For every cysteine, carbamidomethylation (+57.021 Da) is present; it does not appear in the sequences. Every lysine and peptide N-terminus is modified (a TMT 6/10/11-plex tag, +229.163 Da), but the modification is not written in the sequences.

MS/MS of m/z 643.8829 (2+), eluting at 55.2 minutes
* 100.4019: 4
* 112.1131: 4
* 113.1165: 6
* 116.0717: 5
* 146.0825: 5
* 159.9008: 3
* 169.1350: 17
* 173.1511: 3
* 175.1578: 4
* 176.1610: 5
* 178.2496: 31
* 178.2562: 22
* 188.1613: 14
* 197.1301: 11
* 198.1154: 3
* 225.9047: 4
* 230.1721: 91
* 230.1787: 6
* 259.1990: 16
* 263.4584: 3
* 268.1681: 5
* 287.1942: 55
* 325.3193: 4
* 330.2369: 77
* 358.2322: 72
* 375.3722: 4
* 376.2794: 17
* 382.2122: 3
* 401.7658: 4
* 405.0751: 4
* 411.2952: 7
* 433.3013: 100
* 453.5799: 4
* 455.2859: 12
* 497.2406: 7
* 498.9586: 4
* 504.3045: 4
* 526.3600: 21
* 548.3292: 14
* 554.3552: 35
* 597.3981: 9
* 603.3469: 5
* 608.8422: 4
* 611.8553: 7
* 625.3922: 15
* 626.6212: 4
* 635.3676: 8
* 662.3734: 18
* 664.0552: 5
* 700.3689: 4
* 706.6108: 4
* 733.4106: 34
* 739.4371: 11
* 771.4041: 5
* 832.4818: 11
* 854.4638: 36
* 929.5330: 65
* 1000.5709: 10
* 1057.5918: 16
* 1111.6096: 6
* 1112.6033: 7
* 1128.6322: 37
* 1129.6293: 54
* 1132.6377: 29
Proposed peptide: GAPVANDGK, confident
Chemical formula: C50[13C]8H97N13[15N]2O17; Calculated monoisotopic mass: 1285.7396 Da; Mass error: +9.0 ppm; Share of listed intensity explained: 69%; Bonds covered: 8 of 8; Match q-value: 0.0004; From protein: Uncharacterized protein (Dhaf_3035, B8FZZ7); Residues: 391-399; Precursor neutral mass: 1285.751 Da
Peaks accounted for:
376.2794 → y1+
433.3013 → y2+
548.3292 → y3+
662.3734 → y4+
733.4106 → y5+
832.4818 → y6+
929.5330 → y7+
1000.5709 → y8+
287.1942 → b1+
358.2322 → b2+
455.2859 → b3+
554.3552 → b4+
625.3922 → b5+
739.4371 → b6+
854.4638 → b7+
259.1990 → a1+
330.2369 → a2+
526.3600 → a4+
597.3981 → a5+
635.3676 → precursor-NH3++
169.1350 → internal PV-CO
197.1301 → internal PV
268.1681 → internal APV
382.2122 → internal PVAN
497.2406 → internal PVAND
230.1721 → tag ion

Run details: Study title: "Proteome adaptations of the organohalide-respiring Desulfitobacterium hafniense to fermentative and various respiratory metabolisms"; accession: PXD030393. This sample is of Desulfitobacterium hafniense DCB-2 origin. Conditions of this sample: strain: DCB-2; material: cells; extract: OFF-Gel peptide fraction; fraction: 06. Proteolysis was carried out with trypsin. Instrument: Orbitrap Fusion Lumos (fragmentation by HCD).